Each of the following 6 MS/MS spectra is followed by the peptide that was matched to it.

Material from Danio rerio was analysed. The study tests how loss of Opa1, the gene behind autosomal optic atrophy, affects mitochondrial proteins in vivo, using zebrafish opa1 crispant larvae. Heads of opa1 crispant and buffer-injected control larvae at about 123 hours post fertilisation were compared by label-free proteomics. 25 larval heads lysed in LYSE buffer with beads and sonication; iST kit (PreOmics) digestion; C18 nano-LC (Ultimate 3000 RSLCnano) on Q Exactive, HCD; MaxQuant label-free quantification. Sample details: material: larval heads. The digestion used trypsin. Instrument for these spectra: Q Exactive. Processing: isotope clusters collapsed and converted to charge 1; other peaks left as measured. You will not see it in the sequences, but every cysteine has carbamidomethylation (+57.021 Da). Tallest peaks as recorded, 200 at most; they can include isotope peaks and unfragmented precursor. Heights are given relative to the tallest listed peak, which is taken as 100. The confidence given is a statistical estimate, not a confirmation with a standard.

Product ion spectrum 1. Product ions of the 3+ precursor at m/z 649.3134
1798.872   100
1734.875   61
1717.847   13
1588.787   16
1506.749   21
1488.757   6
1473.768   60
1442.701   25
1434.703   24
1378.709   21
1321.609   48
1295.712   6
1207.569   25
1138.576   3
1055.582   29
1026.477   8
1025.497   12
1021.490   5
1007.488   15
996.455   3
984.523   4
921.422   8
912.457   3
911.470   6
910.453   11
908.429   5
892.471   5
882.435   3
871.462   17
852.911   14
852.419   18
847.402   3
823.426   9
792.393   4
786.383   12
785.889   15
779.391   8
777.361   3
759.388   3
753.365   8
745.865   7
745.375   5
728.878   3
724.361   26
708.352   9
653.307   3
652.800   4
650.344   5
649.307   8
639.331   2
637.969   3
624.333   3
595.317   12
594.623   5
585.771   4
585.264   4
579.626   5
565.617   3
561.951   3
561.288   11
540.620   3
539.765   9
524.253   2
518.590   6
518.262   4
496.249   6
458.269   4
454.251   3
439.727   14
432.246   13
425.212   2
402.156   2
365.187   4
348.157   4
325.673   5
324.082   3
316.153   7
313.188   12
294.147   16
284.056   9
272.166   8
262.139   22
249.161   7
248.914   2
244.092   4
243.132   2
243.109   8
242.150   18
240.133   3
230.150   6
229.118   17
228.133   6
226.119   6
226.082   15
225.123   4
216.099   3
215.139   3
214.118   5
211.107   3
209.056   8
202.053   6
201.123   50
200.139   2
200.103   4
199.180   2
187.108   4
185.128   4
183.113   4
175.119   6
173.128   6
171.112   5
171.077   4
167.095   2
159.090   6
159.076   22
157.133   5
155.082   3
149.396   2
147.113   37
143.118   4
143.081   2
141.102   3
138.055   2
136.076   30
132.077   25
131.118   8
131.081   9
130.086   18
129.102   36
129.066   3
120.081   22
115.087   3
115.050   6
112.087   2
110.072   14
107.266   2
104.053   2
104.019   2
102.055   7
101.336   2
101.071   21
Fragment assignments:
101.07 imm Q
102.06 imm E
112.09 imm R-NH3
120.08 imm F
129.10 y1-H2O
130.09 y1-NH3
147.11 y1
226.08 b2-NH3
243.11 b2
262.14 y2
313.19 int(AQL)
348.16 int(AFE)
432.25 y4
561.29 y5
624.33 y11++
708.35 y6
728.88 y13-NH3++
779.39 y7
785.89 y14-H2O++
852.42 y15++
892.47 y8
1473.77 y13
1588.79 y14
Call: NQDDPERAQLAFEAVDK - 0.99
PTMs: none
Chemical formula: C82H128N24O31
Theoretical neutral mass: 1944.9177 Da
Protein: DnaJ homolog subfamily C member 8 (dnajc8, Q1ED27)
Position in protein: 80-96
Taxon: Danio rerio
Order taken from the database: N1-Q2, P5-E6, R7-Q9, A14-V15

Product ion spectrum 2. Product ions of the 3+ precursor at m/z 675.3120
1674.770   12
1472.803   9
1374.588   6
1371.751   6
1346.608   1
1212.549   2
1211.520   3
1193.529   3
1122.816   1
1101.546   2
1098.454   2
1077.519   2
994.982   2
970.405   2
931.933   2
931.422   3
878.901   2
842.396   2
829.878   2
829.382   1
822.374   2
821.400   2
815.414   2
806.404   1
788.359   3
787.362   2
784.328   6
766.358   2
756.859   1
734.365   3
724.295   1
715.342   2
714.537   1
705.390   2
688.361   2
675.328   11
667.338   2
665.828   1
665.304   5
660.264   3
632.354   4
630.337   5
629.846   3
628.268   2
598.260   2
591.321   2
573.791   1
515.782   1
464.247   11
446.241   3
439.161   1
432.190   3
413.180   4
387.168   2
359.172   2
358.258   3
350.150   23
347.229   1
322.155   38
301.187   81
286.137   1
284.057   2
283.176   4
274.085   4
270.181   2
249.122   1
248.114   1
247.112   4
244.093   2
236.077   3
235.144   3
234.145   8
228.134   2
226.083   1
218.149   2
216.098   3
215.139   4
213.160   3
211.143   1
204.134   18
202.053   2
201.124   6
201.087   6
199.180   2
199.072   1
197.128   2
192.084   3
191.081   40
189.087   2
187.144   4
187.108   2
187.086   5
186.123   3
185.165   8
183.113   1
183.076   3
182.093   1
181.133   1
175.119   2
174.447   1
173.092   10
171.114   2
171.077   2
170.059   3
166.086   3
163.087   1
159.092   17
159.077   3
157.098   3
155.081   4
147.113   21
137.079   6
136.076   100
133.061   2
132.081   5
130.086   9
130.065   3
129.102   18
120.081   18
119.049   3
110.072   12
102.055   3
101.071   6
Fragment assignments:
101.07 imm Q
110.07 imm H
129.10 y1-H2O
130.09 y1-NH3
136.08 imm Y
137.08 imm Y isotope
147.11 y1
155.08 int(PG)
159.09 imm W
186.12 y2-H2O
187.11 y2-NH3
204.13 y2
216.10 int(DQ-CO)
244.09 int(DQ)
247.11 int(VM(+15.99))
248.11 int(VM(+15.99)) isotope
283.18 y3-H2O
301.19 y3
322.16 a2
350.15 b2
446.24 y4-H2O
464.25 y4
660.26 b11++
665.30 y12++
688.36 y6-NH3
705.39 y6
724.30 b12++
788.36 y14++
829.38 y15-NH3++
829.88 y15-NH3++ isotope
1077.52 y10
1674.77 y15
Call: YWVM(+15.99)VHDADADQLYPGK - 0.98
PTMs: oxidation on M4
Chemical formula: C92H130N22O28S
Theoretical neutral mass: 2022.9146 Da
Protein: Prostaglandin E synthase 2 (ptges2, Q7ZUC7)
Position in protein: 212-228
Taxon: Danio rerio
Order taken from the database: Y1-W2, M4-V5, H6-D7, A8-D11

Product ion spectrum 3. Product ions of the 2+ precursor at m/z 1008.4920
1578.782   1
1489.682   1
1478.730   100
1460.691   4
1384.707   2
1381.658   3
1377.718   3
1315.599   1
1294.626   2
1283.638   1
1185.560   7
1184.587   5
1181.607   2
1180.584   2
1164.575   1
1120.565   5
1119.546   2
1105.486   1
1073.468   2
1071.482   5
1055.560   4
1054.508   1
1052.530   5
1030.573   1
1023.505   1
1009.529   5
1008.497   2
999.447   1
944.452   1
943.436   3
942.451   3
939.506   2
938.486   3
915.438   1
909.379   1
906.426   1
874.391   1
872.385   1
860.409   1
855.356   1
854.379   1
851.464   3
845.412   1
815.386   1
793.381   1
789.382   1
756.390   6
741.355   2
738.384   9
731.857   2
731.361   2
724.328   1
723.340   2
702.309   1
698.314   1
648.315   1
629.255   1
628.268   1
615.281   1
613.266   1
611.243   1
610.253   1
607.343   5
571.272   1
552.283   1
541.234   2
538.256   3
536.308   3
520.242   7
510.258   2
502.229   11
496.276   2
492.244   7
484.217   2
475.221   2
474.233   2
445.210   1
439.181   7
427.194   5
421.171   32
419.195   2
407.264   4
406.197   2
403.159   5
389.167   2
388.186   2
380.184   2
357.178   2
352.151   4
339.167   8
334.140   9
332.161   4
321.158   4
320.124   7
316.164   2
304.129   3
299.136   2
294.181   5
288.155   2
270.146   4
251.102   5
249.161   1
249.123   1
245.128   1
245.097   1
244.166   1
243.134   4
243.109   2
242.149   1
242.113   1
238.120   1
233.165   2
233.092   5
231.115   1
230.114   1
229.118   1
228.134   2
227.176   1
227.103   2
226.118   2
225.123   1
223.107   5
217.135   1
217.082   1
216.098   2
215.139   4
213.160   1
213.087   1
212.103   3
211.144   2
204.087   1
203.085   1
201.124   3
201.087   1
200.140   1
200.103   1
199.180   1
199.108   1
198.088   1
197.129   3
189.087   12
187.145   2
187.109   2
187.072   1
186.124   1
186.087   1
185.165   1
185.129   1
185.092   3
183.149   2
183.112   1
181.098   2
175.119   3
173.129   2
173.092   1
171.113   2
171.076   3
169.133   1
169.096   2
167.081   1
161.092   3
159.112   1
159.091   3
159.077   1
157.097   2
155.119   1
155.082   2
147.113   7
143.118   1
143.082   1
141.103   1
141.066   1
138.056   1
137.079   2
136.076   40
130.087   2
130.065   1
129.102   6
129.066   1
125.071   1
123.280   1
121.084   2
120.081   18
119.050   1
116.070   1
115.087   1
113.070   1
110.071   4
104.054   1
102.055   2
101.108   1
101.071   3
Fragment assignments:
101.07 imm Q
101.11 imm K
102.06 imm E
104.05 imm M
120.08 imm F
121.08 imm F isotope
129.10 y1-H2O
130.09 y1-NH3
136.08 imm Y
137.08 imm Y isotope
147.11 y1
157.10 int(PS-CO)
159.11 int(SV-CO)
161.09 a2
167.08 int(PS-H2O)
169.10 int(SV-H2O)
169.13 int(VP-CO)
171.08 b2-H2O
173.09 int(AE-CO)
173.13 int(SI-CO)
183.11 int(SI-H2O)
185.09 int(PS)
187.11 int(SV)
189.09 b2
197.13 int(VP)
201.09 int(AE)
201.12 int(SI)
203.09 int(MA)
215.14 int(EL-CO)
223.11 int(SY-CO)
225.12 int(EL-H2O)
233.09 int(SY-H2O)
243.11 int(NQ)
243.13 int(EL)
251.10 int(SY)
294.18 y2
299.14 int(PSN)
332.16 int(SIM)
334.14 b3-H2O
352.15 b3
407.26 y3
421.17 b4-H2O
427.19 int(PSNQ)
439.18 b4
445.21 int(IMAE)
510.26 a5
520.24 b5-H2O
536.31 y4
538.26 b5
541.23 int(PSNQN)
607.34 y5
628.27 int(PSNQNS)
731.36 y13-NH3++
731.86 y13-NH3++ isotope
738.38 y6
851.46 y7
938.49 y8
1052.53 y9
1180.58 y10
1294.63 y11
1381.66 y12
1478.73 y13
Call: TSYSVPSNQNSIMAELFK - 0.99
PTMs: none
Chemical formula: C88H138N22O30S
Theoretical neutral mass: 2014.9670 Da
Protein: Cathepsin B (ctsba, Q6PH75)
Position in protein: 227-244
Taxon: Danio rerio
Order taken from the database: T1-S2

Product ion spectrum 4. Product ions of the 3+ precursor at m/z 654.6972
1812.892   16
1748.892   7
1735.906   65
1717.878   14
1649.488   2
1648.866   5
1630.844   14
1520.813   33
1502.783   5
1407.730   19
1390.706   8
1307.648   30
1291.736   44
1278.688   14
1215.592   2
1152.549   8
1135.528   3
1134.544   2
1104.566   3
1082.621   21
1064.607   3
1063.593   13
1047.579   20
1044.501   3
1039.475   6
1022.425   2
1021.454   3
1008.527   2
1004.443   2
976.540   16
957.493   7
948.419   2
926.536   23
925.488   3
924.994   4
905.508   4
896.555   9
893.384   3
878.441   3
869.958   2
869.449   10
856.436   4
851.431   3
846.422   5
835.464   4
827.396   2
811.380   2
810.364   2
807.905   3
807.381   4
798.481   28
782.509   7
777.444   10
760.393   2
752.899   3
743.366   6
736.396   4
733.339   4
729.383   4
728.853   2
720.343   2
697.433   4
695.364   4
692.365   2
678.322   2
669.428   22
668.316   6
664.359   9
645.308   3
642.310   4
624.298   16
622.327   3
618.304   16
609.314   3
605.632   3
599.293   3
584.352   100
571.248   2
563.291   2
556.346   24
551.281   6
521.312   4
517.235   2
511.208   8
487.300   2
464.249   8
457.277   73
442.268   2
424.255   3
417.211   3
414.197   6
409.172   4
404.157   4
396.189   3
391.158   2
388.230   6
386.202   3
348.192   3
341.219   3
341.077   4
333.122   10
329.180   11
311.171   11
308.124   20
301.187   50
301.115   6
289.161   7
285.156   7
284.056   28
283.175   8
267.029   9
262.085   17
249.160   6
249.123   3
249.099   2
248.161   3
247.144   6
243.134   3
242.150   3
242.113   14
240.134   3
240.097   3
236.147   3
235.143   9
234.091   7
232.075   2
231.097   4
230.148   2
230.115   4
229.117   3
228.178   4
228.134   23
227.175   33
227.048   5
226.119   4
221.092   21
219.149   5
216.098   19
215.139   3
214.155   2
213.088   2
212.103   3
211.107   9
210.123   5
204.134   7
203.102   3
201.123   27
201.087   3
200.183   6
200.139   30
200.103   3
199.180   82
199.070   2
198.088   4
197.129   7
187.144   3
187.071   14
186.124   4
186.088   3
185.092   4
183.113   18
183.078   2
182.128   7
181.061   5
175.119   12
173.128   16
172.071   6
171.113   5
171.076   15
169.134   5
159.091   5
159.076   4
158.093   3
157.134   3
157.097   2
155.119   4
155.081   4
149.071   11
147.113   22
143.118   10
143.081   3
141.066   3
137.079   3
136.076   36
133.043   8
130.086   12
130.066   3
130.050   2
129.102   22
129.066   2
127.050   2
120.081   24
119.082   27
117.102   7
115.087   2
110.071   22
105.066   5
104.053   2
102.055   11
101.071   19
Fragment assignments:
101.07 imm Q
102.06 imm E
110.07 imm H
158.09 y1-NH3
175.12 y1
199.18 a2
200.18 a2 isotope
227.18 b2
228.18 b2 isotope
289.16 y2
311.17 int(LSQ-H2O)
329.18 int(LSQ)
388.23 y3
424.26 b4-H2O
442.27 b4
487.30 y4
584.35 y5
695.36 y12-H2O++
697.43 y6
729.38 b13-H2O++
798.48 y7
924.99 y16++
925.49 y16++ isotope
926.54 y8
1063.59 y9
1278.69 y11
1390.71 y12-NH3
1407.73 y12
1520.81 y13
1630.84 y14-H2O
1648.87 y14
1717.88 y15-H2O
1735.91 y15
Call: LLSQLETNHQTIPVVNR - 0.99
PTMs: none
Chemical formula: C85H144N26O27
Theoretical neutral mass: 1961.0694 Da
Protein: Aminopeptidase N (anpepa, A0A8N7TCP8)
Position in protein: 635-651
Taxon: Danio rerio
Order taken from the database: T7-N8

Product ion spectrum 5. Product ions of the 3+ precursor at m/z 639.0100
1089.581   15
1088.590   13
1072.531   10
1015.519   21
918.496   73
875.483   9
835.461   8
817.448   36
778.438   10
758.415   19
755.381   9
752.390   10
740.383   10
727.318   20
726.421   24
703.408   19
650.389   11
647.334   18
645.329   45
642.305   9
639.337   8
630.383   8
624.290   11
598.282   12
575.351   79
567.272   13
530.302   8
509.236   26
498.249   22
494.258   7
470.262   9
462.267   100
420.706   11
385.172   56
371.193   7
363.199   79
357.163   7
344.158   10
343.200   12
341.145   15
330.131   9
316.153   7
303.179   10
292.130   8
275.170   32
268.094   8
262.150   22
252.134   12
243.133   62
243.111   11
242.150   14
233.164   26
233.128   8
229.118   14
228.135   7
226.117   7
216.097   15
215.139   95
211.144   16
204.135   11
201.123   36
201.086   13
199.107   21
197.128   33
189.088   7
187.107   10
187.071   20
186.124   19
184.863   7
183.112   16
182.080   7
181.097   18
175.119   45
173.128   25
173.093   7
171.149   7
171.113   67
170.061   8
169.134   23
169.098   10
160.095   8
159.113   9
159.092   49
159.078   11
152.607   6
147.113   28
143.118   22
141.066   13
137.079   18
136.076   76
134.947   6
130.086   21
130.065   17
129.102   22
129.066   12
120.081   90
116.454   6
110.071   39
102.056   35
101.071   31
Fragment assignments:
101.07 imm Q
102.06 imm E
175.12 y1
215.14 a2
243.13 b2
262.15 y2
343.20 y6-H2O++
344.16 int(TNQ)
363.20 y3
385.17 int(PTAD)
462.27 y4
494.26 b5-H2O
575.35 y5
703.41 y6
740.38 b7
817.45 y7
918.50 y8
1088.59 y10
Call: IEPTADLSGITNQLVTSR - 0.99
PTMs: none
Chemical formula: C81H139N23O30
Theoretical neutral mass: 1914.0058 Da
Protein: Titin isoform X1 (ttn.1, A0AC58GHJ4)
Position in protein: 22985-23002
Taxon: Danio rerio
Order taken from the database: I1-E2, P3-L7, G9-I10

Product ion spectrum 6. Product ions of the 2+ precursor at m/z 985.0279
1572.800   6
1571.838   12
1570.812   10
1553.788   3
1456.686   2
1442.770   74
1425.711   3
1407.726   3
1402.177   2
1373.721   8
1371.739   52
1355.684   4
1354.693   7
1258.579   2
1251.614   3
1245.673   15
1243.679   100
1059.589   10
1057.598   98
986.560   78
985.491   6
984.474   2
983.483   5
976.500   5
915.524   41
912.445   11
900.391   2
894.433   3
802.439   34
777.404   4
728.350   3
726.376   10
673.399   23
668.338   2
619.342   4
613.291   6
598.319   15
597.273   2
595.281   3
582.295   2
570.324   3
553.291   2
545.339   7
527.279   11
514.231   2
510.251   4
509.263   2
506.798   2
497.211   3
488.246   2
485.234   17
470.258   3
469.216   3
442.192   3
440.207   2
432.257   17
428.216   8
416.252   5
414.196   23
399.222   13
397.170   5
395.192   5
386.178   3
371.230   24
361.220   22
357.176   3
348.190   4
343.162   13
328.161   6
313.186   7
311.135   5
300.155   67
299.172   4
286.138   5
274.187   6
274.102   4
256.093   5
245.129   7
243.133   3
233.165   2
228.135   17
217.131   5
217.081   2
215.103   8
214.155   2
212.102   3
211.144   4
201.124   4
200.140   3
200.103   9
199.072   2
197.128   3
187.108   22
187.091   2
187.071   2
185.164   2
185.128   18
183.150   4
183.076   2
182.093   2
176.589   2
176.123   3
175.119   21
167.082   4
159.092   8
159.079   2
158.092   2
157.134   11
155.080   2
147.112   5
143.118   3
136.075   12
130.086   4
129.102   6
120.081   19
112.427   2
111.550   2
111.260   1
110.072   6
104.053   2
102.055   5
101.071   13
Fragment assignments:
101.07 imm Q
102.06 imm E
157.13 a2
158.09 y1-NH3
159.09 imm W
175.12 y1
176.12 y1 isotope
185.13 b2
187.07 int(AD)
187.11 int(SV)
200.10 int(QA)
200.14 int(VQ-CO)
215.10 int(DV)
228.14 int(VQ)
243.13 int(LE)
274.19 y2
286.14 int(ADV)
299.17 int(VQA)
300.16 b3
313.19 int(QLA)
328.16 int(QAQ)
343.16 int(DVQ)
361.22 y3
371.23 a4
386.18 int(AQW)
399.22 b4
414.20 int(ADVQ)
432.26 y4
510.25 b5-NH3
527.28 b5
545.34 y5
570.32 a6
598.32 b6
673.40 y6
726.38 b7
777.40 y14-NH3++
802.44 y7
915.52 y8
1057.60 y10
1243.68 y11
1371.74 y12
1442.77 y13
1553.79 y14-NH3
Call: IADVQAQWAALEQLASVR - 0.99
PTMs: none
Chemical formula: C87H141N25O27
Theoretical neutral mass: 1968.0429 Da
Protein: Spectrin beta chain (sptbn1, A0AB13A3L2)
Position in protein: 640-657
Taxon: Danio rerio
Order taken from the database: I1-A2